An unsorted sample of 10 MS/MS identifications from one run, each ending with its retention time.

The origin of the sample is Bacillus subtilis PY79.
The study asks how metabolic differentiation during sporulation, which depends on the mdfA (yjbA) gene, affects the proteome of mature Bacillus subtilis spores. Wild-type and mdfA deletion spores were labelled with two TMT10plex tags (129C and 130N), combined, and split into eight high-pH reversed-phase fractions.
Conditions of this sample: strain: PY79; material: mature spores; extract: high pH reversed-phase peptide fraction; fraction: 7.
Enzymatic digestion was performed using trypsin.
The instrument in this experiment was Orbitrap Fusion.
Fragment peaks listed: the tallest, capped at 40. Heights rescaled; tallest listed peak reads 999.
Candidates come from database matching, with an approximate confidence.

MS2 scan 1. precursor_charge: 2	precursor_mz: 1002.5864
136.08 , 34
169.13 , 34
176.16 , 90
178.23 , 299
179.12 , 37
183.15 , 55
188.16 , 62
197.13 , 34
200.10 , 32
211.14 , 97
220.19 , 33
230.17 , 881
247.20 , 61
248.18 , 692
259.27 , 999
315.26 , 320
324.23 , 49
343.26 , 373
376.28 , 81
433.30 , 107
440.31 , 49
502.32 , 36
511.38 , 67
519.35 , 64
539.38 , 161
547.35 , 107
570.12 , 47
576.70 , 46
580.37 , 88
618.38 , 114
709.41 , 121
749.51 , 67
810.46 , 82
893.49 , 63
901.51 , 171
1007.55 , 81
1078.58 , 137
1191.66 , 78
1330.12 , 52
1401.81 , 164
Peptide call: [TMT6plex]-IPVPLLANM[Oxidation]TEFGK[TMT6plex]
Estimated probability: 0.99
Interpreted peaks:
230.17  tag ion
315.26  a1+
324.23  int. PLL
343.26  b1+
376.28  y1+
433.30  y2+
440.31  b2+
511.38  a3+
539.38  b3+
580.37  y3+
709.41  y4+
749.51  b5+
810.46  y5+
893.49  y6-CH4SO+
1007.55  y7-CH4SO+
1078.58  y8-CH4SO+
1191.66  y9-CH4SO+
1401.81  y11-CH4SO+
Recorded at 92.2 min

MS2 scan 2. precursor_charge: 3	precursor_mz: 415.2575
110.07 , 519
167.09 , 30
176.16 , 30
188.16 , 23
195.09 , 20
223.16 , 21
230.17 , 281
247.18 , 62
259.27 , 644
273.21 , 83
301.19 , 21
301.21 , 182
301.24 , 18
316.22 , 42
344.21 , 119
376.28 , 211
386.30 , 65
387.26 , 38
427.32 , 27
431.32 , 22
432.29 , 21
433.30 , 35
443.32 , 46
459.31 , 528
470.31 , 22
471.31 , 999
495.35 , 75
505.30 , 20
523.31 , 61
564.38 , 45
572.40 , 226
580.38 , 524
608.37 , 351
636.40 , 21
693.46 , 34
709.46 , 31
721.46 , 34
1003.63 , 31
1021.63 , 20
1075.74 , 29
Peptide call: [TMT6plex]-ALGHLM[Oxidation]K[TMT6plex]
Estimated probability: 0.98
Interpreted peaks:
110.07  H immonium
167.09  int. GH-CO
195.09  int. GH
230.17  tag ion
273.21  a1+
301.21  b1+
376.28  y1+
386.30  a2+
443.32  a3+
459.31  y2-CH4SO+
471.31  b3+
505.30  y2-H2O+
523.31  y2+
572.40  y3-CH4SO+
580.38  a4+
608.37  b4+
636.40  y3+
693.46  a5+
709.46  y4-CH4SO+
721.46  b5+
Recorded at 37.3 min

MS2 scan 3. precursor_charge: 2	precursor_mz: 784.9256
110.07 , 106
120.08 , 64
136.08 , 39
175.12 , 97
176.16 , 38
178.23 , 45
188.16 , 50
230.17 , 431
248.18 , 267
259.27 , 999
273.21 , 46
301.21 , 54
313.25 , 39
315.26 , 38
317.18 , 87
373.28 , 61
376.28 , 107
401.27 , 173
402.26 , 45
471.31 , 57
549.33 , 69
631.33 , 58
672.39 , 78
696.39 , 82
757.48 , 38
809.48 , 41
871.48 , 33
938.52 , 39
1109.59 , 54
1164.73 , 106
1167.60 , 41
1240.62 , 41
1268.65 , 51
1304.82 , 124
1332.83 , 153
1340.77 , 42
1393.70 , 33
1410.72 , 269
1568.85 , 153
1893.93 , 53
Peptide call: [TMT6plex]-ATFFLEGNWVR
Estimated probability: 0.99
Interpreted peaks:
120.08  F immonium
175.12  y1+
230.17  tag ion
273.21  a1+
301.21  b1+
402.26  b2+
549.33  b3+
631.33  y5+
696.39  b4+
809.48  b5+
938.52  b6+
1109.59  b8+
1167.60  y9+
1268.65  y10+
1568.85  precursor+
Recorded at 87.1 min

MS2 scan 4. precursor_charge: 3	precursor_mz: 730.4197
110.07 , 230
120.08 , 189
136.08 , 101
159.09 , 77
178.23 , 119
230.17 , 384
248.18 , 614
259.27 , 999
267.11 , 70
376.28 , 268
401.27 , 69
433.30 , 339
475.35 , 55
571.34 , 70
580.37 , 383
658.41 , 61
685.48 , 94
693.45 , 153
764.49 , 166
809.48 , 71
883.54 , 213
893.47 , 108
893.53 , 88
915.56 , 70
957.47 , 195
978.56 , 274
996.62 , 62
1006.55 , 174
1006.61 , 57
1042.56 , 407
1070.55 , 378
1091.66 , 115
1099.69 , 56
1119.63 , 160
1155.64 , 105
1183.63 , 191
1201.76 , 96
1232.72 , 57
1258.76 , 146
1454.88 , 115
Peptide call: [TMT6plex]-HELSM[Oxidation]NLLLEALFGK[TMT6plex]
Estimated probability: 0.99
Interpreted peaks:
110.07  H immonium
120.08  F immonium
230.17  tag ion
376.28  y1+
433.30  y2+
580.37  y3+
693.45  y4+
764.49  y5+
893.47  b6-CH4SO+
893.53  y6+
957.47  b6+
1006.55  b7-CH4SO+
1006.61  y7+
1042.56  a7+
1070.55  b7+
1155.64  a8+
1183.63  b8+
1232.72  b9-CH4SO+
Recorded at 95.4 min

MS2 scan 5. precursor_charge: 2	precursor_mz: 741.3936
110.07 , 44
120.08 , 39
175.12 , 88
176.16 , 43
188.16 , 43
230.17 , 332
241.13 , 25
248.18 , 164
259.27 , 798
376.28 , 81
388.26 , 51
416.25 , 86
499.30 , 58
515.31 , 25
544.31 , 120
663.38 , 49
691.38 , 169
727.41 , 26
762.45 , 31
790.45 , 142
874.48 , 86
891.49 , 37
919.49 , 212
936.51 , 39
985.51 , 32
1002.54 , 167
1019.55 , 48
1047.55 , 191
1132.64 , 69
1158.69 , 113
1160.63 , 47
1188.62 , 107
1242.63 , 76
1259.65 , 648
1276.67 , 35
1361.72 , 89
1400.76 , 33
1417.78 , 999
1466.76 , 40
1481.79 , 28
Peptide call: [TMT6plex]-WQFVEQIM[Oxidation]R
Estimated probability: 0.99
Interpreted peaks:
120.08  F immonium
175.12  y1+
230.17  tag ion
388.26  a1+
416.25  b1+
499.30  y4-CH4SO+
544.31  b2+
663.38  a3+
691.38  b3+
727.41  y6-CH4SO+
762.45  a4+
790.45  b4+
874.48  y7-CH4SO+
891.49  a5+
919.49  b5+
1002.54  y8-CH4SO+
1019.55  a6+
1047.55  b6+
1132.64  a7+
1160.63  b7+
1481.79  precursor+
Recorded at 72.0 min

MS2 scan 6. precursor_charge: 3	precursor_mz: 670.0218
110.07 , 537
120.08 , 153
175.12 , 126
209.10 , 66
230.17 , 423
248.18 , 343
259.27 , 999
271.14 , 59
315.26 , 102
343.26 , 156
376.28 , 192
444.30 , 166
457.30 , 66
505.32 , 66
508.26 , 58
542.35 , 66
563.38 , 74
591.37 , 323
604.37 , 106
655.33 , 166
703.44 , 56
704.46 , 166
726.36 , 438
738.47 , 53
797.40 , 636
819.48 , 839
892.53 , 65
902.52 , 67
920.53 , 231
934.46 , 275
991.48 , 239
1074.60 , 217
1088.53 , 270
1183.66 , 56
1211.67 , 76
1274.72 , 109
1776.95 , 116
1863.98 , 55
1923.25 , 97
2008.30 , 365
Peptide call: [TMT6plex]-ITFLDTPGHAAFTTMR
Estimated probability: 0.99
Interpreted peaks:
110.07  H immonium
120.08  F immonium
175.12  y1+
209.10  int. HA
230.17  tag ion
315.26  a1+
343.26  b1+
444.30  b2+
508.26  y4+
563.38  a3+
591.37  b3+
655.33  y5+
704.46  b4+
726.36  y6+
797.40  y7+
819.48  b5+
892.53  a6+
902.52  b6-H2O+
920.53  b6+
934.46  y8+
991.48  y9+
1074.60  b8+
1088.53  y10+
1183.66  a9+
1211.67  b9+
Recorded at 74.9 min

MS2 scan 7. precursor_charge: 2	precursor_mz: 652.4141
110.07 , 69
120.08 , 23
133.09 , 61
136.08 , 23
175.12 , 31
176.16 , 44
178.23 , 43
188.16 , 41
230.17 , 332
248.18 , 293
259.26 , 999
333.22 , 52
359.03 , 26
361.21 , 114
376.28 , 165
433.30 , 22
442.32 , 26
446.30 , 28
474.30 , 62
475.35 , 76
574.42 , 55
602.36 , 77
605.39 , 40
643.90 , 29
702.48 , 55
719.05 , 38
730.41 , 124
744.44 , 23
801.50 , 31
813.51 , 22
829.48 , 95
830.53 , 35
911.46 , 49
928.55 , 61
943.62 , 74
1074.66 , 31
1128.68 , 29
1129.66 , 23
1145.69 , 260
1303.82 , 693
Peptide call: [TMT6plex]-MLQQVVK[TMT6plex]
Estimated probability: 0.99
Interpreted peaks:
230.17  tag ion
333.22  a1+
361.21  b1+
376.28  y1+
446.30  a2+
474.30  b2+
475.35  y2+
574.42  y3+
602.36  b3+
643.90  precursor-NH3++
702.48  y4+
730.41  b4+
813.51  y5-NH3+
829.48  b5+
830.53  y5+
928.55  b6+
943.62  y6+
1303.82  precursor+
Recorded at 54.7 min

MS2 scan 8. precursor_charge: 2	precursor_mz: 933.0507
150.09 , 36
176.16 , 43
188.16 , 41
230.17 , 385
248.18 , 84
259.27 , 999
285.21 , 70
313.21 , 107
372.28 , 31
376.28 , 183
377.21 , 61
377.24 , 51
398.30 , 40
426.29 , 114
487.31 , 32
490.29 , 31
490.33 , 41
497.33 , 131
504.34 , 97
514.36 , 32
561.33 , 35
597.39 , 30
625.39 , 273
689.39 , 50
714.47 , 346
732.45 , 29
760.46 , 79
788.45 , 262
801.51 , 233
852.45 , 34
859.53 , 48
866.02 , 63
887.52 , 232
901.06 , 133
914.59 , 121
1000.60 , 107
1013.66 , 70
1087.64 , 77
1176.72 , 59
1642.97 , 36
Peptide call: [TMT6plex]-M[Oxidation]LAQYVISPLQK[TMT6plex]
Estimated probability: 0.99
Interpreted peaks:
230.17  tag ion
376.28  y1+
377.21  b1+
426.29  b2-CH4SO+
487.31  y2-NH3+
490.29  b2+
497.33  b3-CH4SO+
504.34  y2+
561.33  b3+
625.39  b4-CH4SO+
689.39  b4+
714.47  y4+
788.45  b5-CH4SO+
801.51  y5+
852.45  b5+
887.52  b6-CH4SO+
901.06  precursor-CH4SO++
914.59  y6+
1000.60  b7-CH4SO+
1013.66  y7+
1087.64  b8-CH4SO+
1176.72  y8+
Recorded at 77.6 min

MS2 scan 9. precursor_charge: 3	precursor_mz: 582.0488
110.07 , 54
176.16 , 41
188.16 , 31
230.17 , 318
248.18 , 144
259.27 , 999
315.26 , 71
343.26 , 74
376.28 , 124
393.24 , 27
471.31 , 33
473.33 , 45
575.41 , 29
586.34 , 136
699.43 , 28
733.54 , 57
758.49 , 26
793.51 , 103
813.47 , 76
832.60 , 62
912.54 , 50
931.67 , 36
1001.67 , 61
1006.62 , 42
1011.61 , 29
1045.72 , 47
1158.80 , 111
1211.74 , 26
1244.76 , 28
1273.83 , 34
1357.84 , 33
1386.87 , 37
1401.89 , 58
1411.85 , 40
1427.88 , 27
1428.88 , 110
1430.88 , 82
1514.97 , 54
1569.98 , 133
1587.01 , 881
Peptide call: [TMT6plex]-LQDLNVVK[TMT6plex]K[TMT6plex]
Estimated probability: 0.99
Interpreted peaks:
230.17  tag ion
315.26  a1+
343.26  b1+
376.28  y1+
471.31  b2+
586.34  b3+
699.43  b4+
733.54  y2+
813.47  b5+
832.60  y3+
912.54  b6+
931.67  y4+
1011.61  b7+
1045.72  y5+
1158.80  y6+
1273.83  y7+
1401.89  y8+
Recorded at 60.2 min

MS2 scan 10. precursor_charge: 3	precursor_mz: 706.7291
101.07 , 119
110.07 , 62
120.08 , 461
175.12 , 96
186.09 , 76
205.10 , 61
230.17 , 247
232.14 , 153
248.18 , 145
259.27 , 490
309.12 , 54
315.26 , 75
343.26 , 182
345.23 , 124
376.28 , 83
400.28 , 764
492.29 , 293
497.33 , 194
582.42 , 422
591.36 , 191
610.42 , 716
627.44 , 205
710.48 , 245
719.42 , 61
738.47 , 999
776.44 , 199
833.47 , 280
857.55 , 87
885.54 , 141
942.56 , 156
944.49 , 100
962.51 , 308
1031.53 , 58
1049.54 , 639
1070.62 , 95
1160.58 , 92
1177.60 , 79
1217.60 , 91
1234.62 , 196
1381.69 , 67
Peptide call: [TMT6plex]-LGPLQFGQSQGGQVFLGR
Estimated probability: 0.99
Interpreted peaks:
101.07  Q immonium
120.08  F immonium
175.12  y1+
186.09  int. GQ
205.10  int. FG
230.17  tag ion
232.14  y2+
315.26  a1+
343.26  b1+
345.23  y3+
400.28  b2+
492.29  y4+
497.33  b3+
582.42  a4+
591.36  y5+
610.42  b4+
710.48  a5+
719.42  y6+
738.47  b5+
776.44  y7+
833.47  y8+
857.55  a6+
885.54  b6+
942.56  b7+
944.49  y9-NH3+
1031.53  y10-NH3+
1070.62  b8+
Recorded at 86.7 min